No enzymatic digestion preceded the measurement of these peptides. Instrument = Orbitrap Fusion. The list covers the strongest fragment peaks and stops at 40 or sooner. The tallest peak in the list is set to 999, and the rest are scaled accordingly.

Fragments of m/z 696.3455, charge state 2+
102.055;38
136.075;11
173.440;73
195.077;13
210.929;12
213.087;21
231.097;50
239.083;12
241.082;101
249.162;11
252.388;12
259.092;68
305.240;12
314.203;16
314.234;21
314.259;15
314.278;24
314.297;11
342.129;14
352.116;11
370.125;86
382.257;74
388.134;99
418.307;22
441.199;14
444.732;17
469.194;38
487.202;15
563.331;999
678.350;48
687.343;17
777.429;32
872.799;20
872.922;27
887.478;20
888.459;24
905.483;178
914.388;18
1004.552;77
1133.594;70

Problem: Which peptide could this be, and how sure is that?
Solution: {"EEEVQVDPRKY": "99%"}

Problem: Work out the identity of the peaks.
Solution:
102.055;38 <a1>
136.075;11 <imm. Y>
173.440;73 <?>
195.077;13 <?>
210.929;12 <?>
213.087;21 <int(DP)>
231.097;50 <a2>
239.083;12 <?>
241.082;101 <b2-H2O>
249.162;11 <?>
252.388;12 <?>
259.092;68 <b2>
305.240;12 <?>
314.203;16 <?>
314.234;21 <?>
314.259;15 <?>
314.278;24 <?>
314.297;11 <?>
342.129;14 <?>
352.116;11 <?>
370.125;86 <b3-H2O>
382.257;74 <int(PRK)>
388.134;99 <b3>
418.307;22 <?>
441.199;14 <?>
444.732;17 <y7-NH3 2+>
469.194;38 <b4-H2O>
487.202;15 <b4>
563.331;999 <y4>
678.350;48 <y5>
687.343;17 <parent-H2O 2+>
777.429;32 <y6>
872.799;20 <?>
872.922;27 <?>
887.478;20 <y7-H2O>
888.459;24 <y7-NH3>
905.483;178 <y7>
914.388;18 <?>
1004.552;77 <y8>
1133.594;70 <y9>

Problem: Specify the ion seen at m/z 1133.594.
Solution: The signal at m/z 1133.594 is annotated y9: the last 9 residues (EVQVDPRKY), charge 1+.